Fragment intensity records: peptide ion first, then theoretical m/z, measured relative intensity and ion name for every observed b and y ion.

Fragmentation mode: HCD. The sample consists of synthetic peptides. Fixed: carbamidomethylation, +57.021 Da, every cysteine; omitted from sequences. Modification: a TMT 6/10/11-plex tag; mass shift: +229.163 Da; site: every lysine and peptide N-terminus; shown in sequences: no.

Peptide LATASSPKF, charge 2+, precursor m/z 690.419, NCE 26
- 343.254|84 "b1"
- 414.291|70 "b2"
- 515.339|41 "b3"
- 586.376|46 "b4"
- 607.879|87 "b8^2"
- 620.397|82 "y3"
- 673.408|39 "b5"
- 707.429|40 "y4"
- 760.440|61 "b6"
- 794.461|63 "y5"
- 865.498|44 "y6"
- 966.546|67 "y7"
- 1037.583|100 "y8"

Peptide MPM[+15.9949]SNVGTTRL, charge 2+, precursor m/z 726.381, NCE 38
- 288.203|4 "y2"
- 361.211|100 "b1"
- 389.251|4 "y3"
- 458.263|2 "b2"
- 490.298|2 "y4"
- 546.279|4 "y10^2"
- 547.320|7 "y5"
- 605.299|3 "b3"
- 646.388|4 "y6"
- 660.834|3 "b10^2"
- 692.331|1 "b4"
- 760.431|11 "y7"
- 806.374|6 "b5"
- 847.463|11 "y8"
- 905.442|2 "b6"
- 962.464|2 "b7"
- 994.499|1 "y9"
- 1063.511|1 "b8"
- 1091.551|12 "y10"

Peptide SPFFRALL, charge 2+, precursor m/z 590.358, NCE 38
- 132.102|10 "y1"
- 245.186|16 "y2"
- 317.202|100 "b1"
- 414.255|3 "b2"
- 432.261|6 "y7^2"
- 432.750|84 "b5^2"
- 468.269|24 "b6^2"
- 472.324|7 "y4"
- 524.811|28 "b7^2"
- 561.323|95 "b3"
- 708.392|28 "b4"
- 766.461|7 "y6"
- 863.514|83 "y7"

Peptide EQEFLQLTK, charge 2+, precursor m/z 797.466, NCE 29
- 359.213|71 "b1"
- 376.276|90 "y1"
- 477.323|77 "y2"
- 487.271|20 "b2"
- 590.407|59 "y3"
- 616.314|84 "b3"
- 718.466|76 "y4"
- 763.382|50 "b4"
- 831.550|58 "y5"
- 876.466|100 "b5"
- 978.619|76 "y6"
- 1004.525|63 "b6"
- 1117.609|53 "b7"
- 1218.657|47 "b8"
- 1235.720|62 "y8"

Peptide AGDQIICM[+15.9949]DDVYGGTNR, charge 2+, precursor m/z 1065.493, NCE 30
- 175.119|11 "y1"
- 289.162|4 "y2"
- 301.207|17 "b1"
- 358.229|7 "b2"
- 390.210|2 "y3"
- 447.231|5 "y4"
- 473.256|100 "b3"
- 504.252|11 "y5"
- 601.314|33 "b4"
- 667.316|12 "y6"
- 714.398|42 "b5"
- 766.384|64 "y7"
- 827.482|42 "b6"
- 881.411|50 "y8"
- 987.513|14 "b7"
- 996.438|9 "y9"
- 1134.548|1 "b8"
- 1143.474|3 "y10"
- 1249.575|7 "b9"
- 1303.504|7 "y11"
- 1364.602|13 "b10"
- 1416.588|7 "y12"
- 1463.671|4 "b11"
- 1529.672|2 "y13"
- 1626.734|3 "b12"
- 1657.731|8 "y14"
- 1829.779|3 "y16"
- 1955.868|1 "b16"

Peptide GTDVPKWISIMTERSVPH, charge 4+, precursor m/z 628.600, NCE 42
- 156.077|80 "y1"
- 253.130|38 "y2"
- 287.192|4 "b1"
- 388.239|3 "b2"
- 503.266|92 "b3"
- 528.826|100 "b6^2"
- 595.331|3 "y5"
- 602.335|34 "b4"
- 621.866|32 "b7^2"
- 678.408|13 "b8^2"
- 691.724|22 "b14^3"
- 720.734|16 "b15^3"
- 721.924|17 "b9^2"
- 724.374|3 "y6"
- 753.757|2 "b16^3"
- 778.466|5 "b10^2"
- 825.421|11 "y7"
- 843.986|2 "b11^2"
- 894.510|2 "b12^2"
- 955.530|3 "y14^2"
- 956.462|12 "y8"
- 959.031|2 "b13^2"
- 1069.546|4 "y9"
- 1156.578|11 "y10"
- 1269.662|2 "y11"
- 1455.741|2 "y12"

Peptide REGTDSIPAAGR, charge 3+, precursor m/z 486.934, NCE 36
- 175.119|20 "y1"
- 193.639|3 "b1^2"
- 232.140|3 "y2"
- 236.137|30 "y5^2"
- 258.161|2 "b2^2"
- 286.671|1 "b3^2"
- 303.178|9 "y3"
- 337.195|3 "b4^2"
- 374.215|19 "y4"
- 386.271|2 "b1"
- 394.709|96 "b5^2"
- 438.225|42 "b6^2"
- 471.267|100 "y5"
- 494.767|19 "b7^2"
- 543.293|7 "b8^2"
- 578.812|14 "b9^2"
- 584.352|5 "y6"
- 614.330|5 "b10^2"
- 642.841|4 "b11^2"
- 671.383|29 "y7"
- 673.383|3 "b4"
- 786.410|1 "y8"
- 788.410|11 "b5"
- 875.442|13 "b6"
- 944.480|3 "y10"
- 988.526|6 "b7"
- 1073.522|1 "y11"

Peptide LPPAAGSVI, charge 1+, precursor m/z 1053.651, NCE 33
- 343.254|39 "b1"
- 440.307|7 "b2"
- 608.397|7 "b4"
- 614.351|9 "y7"
- 679.434|5 "b5"
- 711.404|100 "y8"
- 736.456|3 "b6"
- 823.488|6 "b7"
- 922.556|4 "b8"

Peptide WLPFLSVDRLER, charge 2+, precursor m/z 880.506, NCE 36
- 175.119|25 "y1"
- 304.162|3 "y2"
- 416.250|100 "b1"
- 417.246|31 "y3"
- 529.334|79 "b2"
- 573.347|37 "y4"
- 616.343|9 "y10^2"
- 626.386|2 "b3"
- 672.387|7 "b9^2"
- 672.885|12 "y11^2"
- 728.929|2 "b10^2"
- 773.455|9 "b4"
- 793.451|26 "b11^2"
- 874.474|3 "y7"
- 886.539|9 "b5"
- 973.571|7 "b6"
- 987.558|2 "y8"
- 1072.639|3 "b7"
- 1187.666|22 "b8"
- 1231.679|26 "y10"
- 1343.767|2 "b9"
- 1344.763|6 "y11"
- 1585.894|15 "b11"

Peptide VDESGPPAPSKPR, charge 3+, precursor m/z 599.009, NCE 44
- 175.119|22 "y1"
- 272.172|23 "y2"
- 329.239|31 "b1"
- 407.261|6 "y5^2"
- 444.266|87 "b2"
- 491.306|5 "y7^2"
- 539.832|5 "y8^2"
- 573.308|49 "b3"
- 629.430|3 "y3"
- 660.340|43 "b4"
- 716.462|5 "y4"
- 717.362|100 "b5"
- 813.514|26 "y5"
- 884.552|10 "y6"
- 981.604|27 "y7"
- 1078.657|4 "y8"
- 1135.678|3 "y9"
- 1222.711|3 "y10"
- 1466.780|2 "y12"

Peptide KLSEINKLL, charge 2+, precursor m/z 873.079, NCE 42
- 458.797|9 "b4^2"
- 572.361|10 "b6^2"
- 587.428|100 "b1"
- 602.444|22 "y3"
- 700.512|26 "b2"
- 716.487|19 "y4"
- 750.990|43 "b7^2"
- 787.544|15 "b3"
- 807.531|13 "b8^2"
- 829.571|18 "y5"
- 916.587|68 "b4"
- 958.613|11 "y6"
- 1029.671|28 "b5"
- 1045.646|15 "y7"
- 1143.714|30 "b6"
- 1158.729|15 "y8"